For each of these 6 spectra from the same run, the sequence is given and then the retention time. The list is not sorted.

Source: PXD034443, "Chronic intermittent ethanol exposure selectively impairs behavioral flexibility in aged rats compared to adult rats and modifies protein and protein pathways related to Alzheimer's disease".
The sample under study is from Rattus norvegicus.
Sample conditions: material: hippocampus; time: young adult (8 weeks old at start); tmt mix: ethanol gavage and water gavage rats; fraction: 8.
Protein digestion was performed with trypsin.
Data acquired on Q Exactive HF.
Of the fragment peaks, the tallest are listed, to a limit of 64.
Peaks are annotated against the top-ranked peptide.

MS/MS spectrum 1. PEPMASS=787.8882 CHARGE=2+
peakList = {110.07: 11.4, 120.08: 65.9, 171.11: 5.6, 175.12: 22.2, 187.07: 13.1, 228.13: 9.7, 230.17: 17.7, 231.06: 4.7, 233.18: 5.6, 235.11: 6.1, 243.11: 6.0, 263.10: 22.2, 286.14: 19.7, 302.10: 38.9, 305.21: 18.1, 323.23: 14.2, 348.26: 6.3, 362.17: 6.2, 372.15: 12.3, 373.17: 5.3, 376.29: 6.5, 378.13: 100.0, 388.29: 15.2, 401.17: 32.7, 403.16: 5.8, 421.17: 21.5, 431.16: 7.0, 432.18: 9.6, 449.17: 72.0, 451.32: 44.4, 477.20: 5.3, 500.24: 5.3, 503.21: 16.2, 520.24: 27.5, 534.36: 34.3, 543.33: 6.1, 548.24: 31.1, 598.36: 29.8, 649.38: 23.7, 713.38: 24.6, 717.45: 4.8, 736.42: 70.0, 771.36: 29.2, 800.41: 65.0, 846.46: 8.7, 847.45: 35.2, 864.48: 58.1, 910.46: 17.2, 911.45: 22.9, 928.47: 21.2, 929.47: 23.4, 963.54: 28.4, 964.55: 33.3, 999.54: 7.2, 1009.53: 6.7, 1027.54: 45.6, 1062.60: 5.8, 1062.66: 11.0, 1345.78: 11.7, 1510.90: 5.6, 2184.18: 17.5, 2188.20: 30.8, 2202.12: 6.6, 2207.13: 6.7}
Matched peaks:
m/z 451.32: y1 +K(tmtpro)
m/z 598.36: y2 +M(ox)
m/z 713.38: y3 +D
m/z 800.41: y4 +S
m/z 928.47: y5 +Q
m/z 1027.54: y6 +V
m/z 263.10: b2 +FD
m/z 378.13: b3 +D
m/z 449.17: b4 +A
m/z 548.24: b5 +V
m/z 534.36: y2-CH4SO
m/z 649.38: y3-CH4SO
m/z 736.42: y4-CH4SO
m/z 864.48: y5-CH4SO
m/z 910.46: y5-H2O
m/z 911.45: y5-NH3
m/z 963.54: y6-CH4SO
m/z 1009.53: y6-H2O
m/z 431.16: b4-H2O
m/z 235.11: a2
m/z 421.17: a4
m/z 520.24: a5
m/z 171.11: AV internal
m/z 187.07: DA internal
m/z 228.13: VQ internal
m/z 231.06: DD internal
m/z 286.14: DAV internal
m/z 302.10: DDA internal
m/z 401.17: DDAV internal
m/z 120.08: imm F
m/z 305.21: intact tag
m/z 929.47: y5 isotope
m/z 964.55: y6-CH4SO isotope
Candidate peptides:
1. FDDAVVQSDM(ox)K(tmtpro), probability 0.99
Retention time: 61.5 min

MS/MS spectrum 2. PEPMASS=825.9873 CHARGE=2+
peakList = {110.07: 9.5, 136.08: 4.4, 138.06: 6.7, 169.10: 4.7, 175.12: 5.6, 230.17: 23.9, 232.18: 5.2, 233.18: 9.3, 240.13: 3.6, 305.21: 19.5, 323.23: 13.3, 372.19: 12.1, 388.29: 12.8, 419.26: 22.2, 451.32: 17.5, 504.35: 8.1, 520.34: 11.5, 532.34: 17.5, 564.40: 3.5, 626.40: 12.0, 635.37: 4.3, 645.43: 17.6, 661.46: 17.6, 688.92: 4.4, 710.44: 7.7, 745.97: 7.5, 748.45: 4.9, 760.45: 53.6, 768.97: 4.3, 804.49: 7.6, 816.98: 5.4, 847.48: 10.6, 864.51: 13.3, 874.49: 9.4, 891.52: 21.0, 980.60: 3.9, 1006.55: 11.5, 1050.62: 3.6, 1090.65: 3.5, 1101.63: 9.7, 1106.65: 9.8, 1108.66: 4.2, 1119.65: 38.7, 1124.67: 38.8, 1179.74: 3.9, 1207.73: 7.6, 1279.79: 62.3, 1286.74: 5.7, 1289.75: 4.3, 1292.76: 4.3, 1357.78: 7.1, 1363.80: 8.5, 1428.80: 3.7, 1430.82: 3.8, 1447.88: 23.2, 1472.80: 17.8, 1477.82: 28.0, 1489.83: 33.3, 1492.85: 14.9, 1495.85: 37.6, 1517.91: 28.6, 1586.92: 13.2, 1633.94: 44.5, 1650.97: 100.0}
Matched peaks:
m/z 372.19: y4
m/z 804.49: y5 +K(tmtpro)
m/z 891.52: y6 +S
m/z 1006.55: y7 +D
m/z 419.26: b1 +(tmtpro)-N
m/z 532.34: b2 +I
m/z 645.43: b3 +L
m/z 760.45: b4 +D
m/z 847.48: b5 +S
m/z 1279.79: b6 +K(tmtpro)
m/z 688.92: b7++ +P
m/z 1447.88: b8 +A
m/z 874.49: y6-NH3
m/z 504.35: a2
m/z 816.98: precursor-H2O++
m/z 1650.97: precursor
m/z 240.13: PAA internal
m/z 635.37: DSK(tmtpro) internal
m/z 748.45: LDSK(tmtpro) internal
m/z 305.21: intact tag
Candidate peptides:
1. (tmtpro)-NILDSK(tmtpro)PAAN, probability 0.99
Retention time: 65.1 min

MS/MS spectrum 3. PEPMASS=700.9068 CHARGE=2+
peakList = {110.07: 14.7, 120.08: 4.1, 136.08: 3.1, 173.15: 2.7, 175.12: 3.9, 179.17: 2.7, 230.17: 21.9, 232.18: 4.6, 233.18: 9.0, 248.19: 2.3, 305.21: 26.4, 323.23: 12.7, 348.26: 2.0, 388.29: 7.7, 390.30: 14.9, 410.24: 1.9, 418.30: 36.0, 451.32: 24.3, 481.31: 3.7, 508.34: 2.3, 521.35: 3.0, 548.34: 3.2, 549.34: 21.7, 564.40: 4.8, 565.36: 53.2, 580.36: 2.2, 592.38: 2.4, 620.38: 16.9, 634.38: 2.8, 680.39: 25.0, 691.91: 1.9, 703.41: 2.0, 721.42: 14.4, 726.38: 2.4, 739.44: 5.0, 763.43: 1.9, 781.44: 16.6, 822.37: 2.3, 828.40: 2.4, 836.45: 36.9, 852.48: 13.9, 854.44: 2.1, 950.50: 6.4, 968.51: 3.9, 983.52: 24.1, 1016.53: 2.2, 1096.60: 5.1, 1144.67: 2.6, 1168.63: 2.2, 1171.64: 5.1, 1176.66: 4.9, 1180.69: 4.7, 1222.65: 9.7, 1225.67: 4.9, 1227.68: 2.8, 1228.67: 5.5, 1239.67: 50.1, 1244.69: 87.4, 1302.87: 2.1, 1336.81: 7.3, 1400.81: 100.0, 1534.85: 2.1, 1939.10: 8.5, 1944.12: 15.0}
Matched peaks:
m/z 451.32: y1 +K(tmtpro)
m/z 565.36: y2 +N
m/z 680.39: y3 +N(deam)
m/z 781.44: y4 +T
m/z 852.48: y5 +A
m/z 983.52: y6 +M
m/z 418.30: b1 +(tmtpro)-I
m/z 549.34: b2 +M
m/z 620.38: b3 +A
m/z 721.42: b4 +T
m/z 836.45: b5 +N(deam)
m/z 950.50: b6 +N
m/z 548.34: y2-NH3
m/z 763.43: y4-H2O
m/z 703.41: b4-H2O
m/z 390.30: a1
m/z 521.35: a2
m/z 592.38: a3
m/z 691.91: precursor-H2O++
m/z 1400.81: precursor
m/z 305.21: intact tag
Candidate peptides:
1. (tmtpro)-IMATN(deam)NK(tmtpro), probability 0.99
Retention time: 57.2 min

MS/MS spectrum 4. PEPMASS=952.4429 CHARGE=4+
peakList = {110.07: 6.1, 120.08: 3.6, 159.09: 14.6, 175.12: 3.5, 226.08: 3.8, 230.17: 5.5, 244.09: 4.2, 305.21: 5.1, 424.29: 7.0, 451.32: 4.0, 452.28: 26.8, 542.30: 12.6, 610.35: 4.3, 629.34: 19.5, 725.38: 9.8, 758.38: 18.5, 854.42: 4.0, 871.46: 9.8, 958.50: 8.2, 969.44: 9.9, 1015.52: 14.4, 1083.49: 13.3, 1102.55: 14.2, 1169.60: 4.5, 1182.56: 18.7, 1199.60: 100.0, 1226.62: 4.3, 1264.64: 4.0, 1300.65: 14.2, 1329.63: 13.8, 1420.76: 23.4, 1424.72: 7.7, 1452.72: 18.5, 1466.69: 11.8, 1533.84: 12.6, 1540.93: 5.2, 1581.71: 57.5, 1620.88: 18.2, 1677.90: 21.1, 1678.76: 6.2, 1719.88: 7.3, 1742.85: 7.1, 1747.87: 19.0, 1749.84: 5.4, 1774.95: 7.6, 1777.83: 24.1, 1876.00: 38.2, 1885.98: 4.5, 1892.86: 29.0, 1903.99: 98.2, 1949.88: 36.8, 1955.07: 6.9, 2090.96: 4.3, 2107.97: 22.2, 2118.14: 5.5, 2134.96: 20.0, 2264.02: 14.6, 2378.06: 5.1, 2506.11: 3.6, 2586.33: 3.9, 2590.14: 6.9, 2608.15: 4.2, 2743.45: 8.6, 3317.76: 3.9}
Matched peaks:
m/z 175.12: y1 +R
m/z 542.30: y5
m/z 629.34: y6 +S
m/z 758.38: y7 +E
m/z 871.46: y8 +L
m/z 958.50: y9 +S
m/z 1015.52: y10 +G
m/z 1102.55: y11 +S
m/z 1199.60: y12 +P
m/z 1300.65: y13 +T
m/z 610.35: b3 +(tmtpro)-SFA
m/z 725.38: b4 +D
m/z 854.42: b5 +E
m/z 969.44: b6 +N(deam)
m/z 1083.49: b7 +N
m/z 1182.56: b8 +V
m/z 1329.63: b9 +F
m/z 1466.69: b10 +H
m/z 1581.71: b11 +D
m/z 1678.76: b12 +P
m/z 1777.83: b13 +V
m/z 1892.86: b14 +D
m/z 1949.88: b15 +G
m/z 2264.02: b17 +WQ
m/z 2378.06: b18 +N
m/z 2608.15: b20 +ET
m/z 2590.14: b20-H2O
m/z 1749.84: a13
m/z 226.08: NE-H2O internal
m/z 244.09: NE internal
m/z 110.07: imm H
m/z 120.08: imm F
m/z 159.09: imm W
m/z 305.21: intact tag
Candidate peptides:
1. (tmtpro)-SFADEN(deam)NVFHDPVDGWQNETPSGSLESPAQAR, probability 0.95
Retention time: 88.8 min

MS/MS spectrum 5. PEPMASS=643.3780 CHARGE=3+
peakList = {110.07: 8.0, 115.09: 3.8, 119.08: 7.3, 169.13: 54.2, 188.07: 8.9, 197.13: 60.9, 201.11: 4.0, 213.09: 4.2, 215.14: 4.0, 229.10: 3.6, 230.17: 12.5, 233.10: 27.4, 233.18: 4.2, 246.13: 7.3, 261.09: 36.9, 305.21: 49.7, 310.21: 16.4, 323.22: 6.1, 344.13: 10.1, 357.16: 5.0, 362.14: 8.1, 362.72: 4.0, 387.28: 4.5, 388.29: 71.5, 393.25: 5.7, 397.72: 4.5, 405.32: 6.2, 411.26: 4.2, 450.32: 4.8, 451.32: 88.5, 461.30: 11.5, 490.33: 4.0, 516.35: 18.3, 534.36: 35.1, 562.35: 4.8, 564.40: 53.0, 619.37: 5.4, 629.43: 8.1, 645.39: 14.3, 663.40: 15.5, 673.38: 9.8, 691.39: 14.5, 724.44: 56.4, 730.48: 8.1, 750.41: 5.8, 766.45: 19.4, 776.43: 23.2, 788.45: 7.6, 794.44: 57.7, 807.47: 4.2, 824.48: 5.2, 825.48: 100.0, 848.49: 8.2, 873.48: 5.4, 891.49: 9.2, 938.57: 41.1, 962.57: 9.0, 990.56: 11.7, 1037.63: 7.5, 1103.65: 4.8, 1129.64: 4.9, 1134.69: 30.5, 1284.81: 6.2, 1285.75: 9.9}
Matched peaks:
m/z 451.32: y1 +K(tmtpro)
m/z 564.40: y2 +L
m/z 724.44: y3 +C(cam)
m/z 362.72: y3++
m/z 825.48: y4 +T
m/z 938.57: y5 +I
m/z 1037.63: y6 +V
m/z 1134.69: y7 +P
m/z 261.09: b2 +ME
m/z 362.14: b3 +T
m/z 794.44: b4 +K(tmtpro)
m/z 397.72: b4++
m/z 891.49: b5 +P
m/z 990.56: b6 +V
m/z 1103.65: b7 +I
m/z 807.47: y4-H2O
m/z 344.13: b3-H2O
m/z 776.43: b4-H2O
m/z 873.48: b5-H2O
m/z 233.10: a2
m/z 766.45: a4
m/z 962.57: a6
m/z 169.13: PV-CO internal
m/z 197.13: PV internal
m/z 215.14: IT internal
m/z 310.21: PVI internal
m/z 411.26: PVIT internal
m/z 516.35: TK(tmtpro)-H2O internal
m/z 534.36: TK(tmtpro) internal
m/z 629.43: K(tmtpro)PV internal
m/z 645.39: ETK(tmtpro)-H2O internal
m/z 663.40: ETK(tmtpro) internal
m/z 730.48: TK(tmtpro)PV internal
m/z 305.21: intact tag
Candidate peptides:
1. METK(tmtpro)PVITC(cam)LK(tmtpro), probability 0.99
Retention time: 65.2 min

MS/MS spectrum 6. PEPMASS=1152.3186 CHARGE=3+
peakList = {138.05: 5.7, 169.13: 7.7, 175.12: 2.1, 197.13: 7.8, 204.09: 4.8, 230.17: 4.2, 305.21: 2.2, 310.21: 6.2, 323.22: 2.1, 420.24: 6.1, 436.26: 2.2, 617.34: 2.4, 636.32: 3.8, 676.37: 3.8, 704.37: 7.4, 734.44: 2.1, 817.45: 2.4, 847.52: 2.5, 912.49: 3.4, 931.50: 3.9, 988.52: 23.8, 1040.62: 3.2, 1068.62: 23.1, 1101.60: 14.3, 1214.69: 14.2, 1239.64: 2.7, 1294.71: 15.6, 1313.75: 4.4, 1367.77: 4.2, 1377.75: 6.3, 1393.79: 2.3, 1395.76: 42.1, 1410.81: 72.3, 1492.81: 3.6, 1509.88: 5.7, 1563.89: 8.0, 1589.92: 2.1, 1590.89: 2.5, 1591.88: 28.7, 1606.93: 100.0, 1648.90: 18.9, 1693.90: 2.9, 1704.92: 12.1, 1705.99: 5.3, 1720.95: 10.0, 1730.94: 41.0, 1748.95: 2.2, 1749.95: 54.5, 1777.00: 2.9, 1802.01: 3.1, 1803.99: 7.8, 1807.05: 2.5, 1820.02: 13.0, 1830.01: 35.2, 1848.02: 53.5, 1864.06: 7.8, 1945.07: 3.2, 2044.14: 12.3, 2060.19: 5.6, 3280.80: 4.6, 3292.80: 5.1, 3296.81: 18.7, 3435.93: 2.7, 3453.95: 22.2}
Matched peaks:
m/z 175.12: y1 +R
m/z 617.34: y6
m/z 704.37: y7 +S
m/z 817.45: y8 +I
m/z 931.50: y9 +N
m/z 988.52: y10 +G
m/z 1101.60: y11 +I
m/z 1214.69: y12 +L
m/z 1313.75: y13 +V
m/z 1410.81: y14 +P
m/z 1509.88: y15 +V
m/z 1606.93: y16 +P
m/z 1705.99: y17 +V
m/z 1807.05: y18 +T
m/z 1864.06: y19 +G
m/z 2060.19: y21 +PV
m/z 420.24: b1 +(tmtpro)-D
m/z 636.32: b3 +SE
m/z 1068.62: b4 +K(tmtpro)
m/z 1294.71: b6 +PE
m/z 1395.76: b7 +T
m/z 1492.81: b8 +P
m/z 1591.88: b9 +V
m/z 1648.90: b10 +G
m/z 1749.95: b11 +T
m/z 3280.80: b27
m/z 1393.79: y14-NH3
m/z 1377.75: b7-H2O
m/z 1367.77: b21-NH3++
m/z 1040.62: a4
m/z 1563.89: a9
m/z 169.13: PV-CO internal
m/z 197.13: PV internal
m/z 310.21: PVL internal
m/z 305.21: intact tag
Candidate peptides:
1. (tmtpro)-DSEK(tmtpro)PETPVGTVPVPVLIGNISGQGLSR, probability 0.99
Retention time: 97.6 min